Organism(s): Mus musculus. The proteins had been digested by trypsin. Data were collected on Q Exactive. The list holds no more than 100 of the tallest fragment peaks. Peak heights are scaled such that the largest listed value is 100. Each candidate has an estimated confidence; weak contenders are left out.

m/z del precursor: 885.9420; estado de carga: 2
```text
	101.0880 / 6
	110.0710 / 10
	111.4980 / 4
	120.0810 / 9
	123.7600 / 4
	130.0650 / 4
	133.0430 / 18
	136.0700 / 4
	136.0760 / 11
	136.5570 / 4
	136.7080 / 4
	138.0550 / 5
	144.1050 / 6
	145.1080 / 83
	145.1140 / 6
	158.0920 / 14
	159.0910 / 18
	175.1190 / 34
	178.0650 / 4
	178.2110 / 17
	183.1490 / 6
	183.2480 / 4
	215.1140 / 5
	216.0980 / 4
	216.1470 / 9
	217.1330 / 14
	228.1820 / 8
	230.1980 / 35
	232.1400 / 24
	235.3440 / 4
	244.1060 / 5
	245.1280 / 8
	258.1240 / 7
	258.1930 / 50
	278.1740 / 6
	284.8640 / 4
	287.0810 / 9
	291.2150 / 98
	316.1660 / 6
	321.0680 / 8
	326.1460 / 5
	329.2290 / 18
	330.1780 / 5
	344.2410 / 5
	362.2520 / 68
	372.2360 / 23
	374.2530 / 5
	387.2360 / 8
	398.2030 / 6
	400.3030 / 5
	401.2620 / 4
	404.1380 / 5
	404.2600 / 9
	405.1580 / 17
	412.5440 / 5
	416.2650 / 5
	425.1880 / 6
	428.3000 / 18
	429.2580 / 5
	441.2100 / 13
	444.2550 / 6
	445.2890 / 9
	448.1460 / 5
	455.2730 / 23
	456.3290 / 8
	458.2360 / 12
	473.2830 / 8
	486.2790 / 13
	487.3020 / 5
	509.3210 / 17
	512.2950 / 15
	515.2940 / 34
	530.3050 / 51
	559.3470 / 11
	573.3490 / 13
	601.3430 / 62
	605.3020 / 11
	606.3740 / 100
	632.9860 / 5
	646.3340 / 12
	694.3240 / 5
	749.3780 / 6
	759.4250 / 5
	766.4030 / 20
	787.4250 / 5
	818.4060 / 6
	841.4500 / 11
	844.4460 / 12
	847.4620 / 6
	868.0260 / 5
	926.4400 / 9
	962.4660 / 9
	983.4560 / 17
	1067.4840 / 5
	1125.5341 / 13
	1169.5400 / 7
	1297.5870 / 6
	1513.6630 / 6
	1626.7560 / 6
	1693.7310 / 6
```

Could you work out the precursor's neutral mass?
Take the m/z, subtract 1.00728, multiply what remains by 2, and you get 1769.869 Da.

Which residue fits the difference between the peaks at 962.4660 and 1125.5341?
For a gap of 163.0681, the match is tyrosine (Y), with residue mass 163.0633.

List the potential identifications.
1. [iTRAQ4plex]-LEQMYGSNVFPEGR	90%

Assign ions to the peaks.
120.08  immonium F
136.08  immonium Y
145.11  whole tag
158.09  y1-NH3
175.12  y1
215.11  y2-NH3
230.20  a1
232.14  y2
258.19  b1
387.24  b2
441.21  y4-NH3
458.24  y4
487.30  a3
515.29  b3
605.30  y5
646.33  b4
818.41  y7
962.47  y9
1067.48  b8
1125.53  y10
1513.66  y13
Probably mixed in: [iTRAQ4plex]-LNTGAWGC[Carbamidomethyl]C[Carbamidomethyl]PFAK[iTRAQ4plex] [z=2] - y1 291.22, y2 362.25, b2 372.24, b3 473.28, y3 509.32, b4 530.31, b5 601.34, y4 606.37, y5 766.40, b6 787.43, b7 844.45, y7 983.46, y8 1169.54, y10 1297.59